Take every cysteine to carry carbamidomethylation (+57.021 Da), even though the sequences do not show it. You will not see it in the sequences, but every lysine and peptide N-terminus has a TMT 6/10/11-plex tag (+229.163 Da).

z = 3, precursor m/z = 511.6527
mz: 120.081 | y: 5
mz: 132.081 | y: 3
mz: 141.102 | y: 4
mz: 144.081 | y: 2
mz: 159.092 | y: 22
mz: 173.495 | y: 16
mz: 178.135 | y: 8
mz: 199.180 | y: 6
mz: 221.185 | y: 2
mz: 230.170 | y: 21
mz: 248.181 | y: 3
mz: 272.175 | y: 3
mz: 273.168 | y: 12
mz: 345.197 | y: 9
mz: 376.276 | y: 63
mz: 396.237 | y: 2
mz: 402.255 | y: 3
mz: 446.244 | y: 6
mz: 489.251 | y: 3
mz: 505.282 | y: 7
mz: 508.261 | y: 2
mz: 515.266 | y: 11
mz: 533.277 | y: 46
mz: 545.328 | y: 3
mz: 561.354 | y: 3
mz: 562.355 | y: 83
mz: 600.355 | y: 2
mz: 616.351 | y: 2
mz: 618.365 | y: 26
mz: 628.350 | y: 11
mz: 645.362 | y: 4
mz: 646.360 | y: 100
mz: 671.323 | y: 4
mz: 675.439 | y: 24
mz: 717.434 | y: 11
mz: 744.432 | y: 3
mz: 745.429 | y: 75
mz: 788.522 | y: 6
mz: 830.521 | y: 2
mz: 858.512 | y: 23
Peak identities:
159.092 W immonium
230.170 tag ion
273.168 y2-NH3++
345.197 b1
376.276 y1
446.244 b2
505.282 a3
515.266 b3-H2O
533.277 b3
545.328 y2-NH3
562.355 y2
618.365 a4
628.350 b4-H2O
646.360 b4
675.439 y3
717.434 a5
745.429 b5
788.522 y4
830.521 a6
858.512 b6
Candidate sequences:
1. DTSLVLLWK (confidence 0.99)
Elemental formula: C67[13C]8H123N13[15N]2O18; Theoretical neutral mass: 1531.9380 Da; Mass error: -1.1 ppm; Explained intensity: 88%; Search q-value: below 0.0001; Order not fixed by the main ion series: none

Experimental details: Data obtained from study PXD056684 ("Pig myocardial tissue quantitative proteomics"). Organism: Sus scrofa domesticus. The sample: strain: Large White; material: myocardial tissue. Digestion: trypsin. Instrument: Orbitrap Fusion (fragmentation by HCD).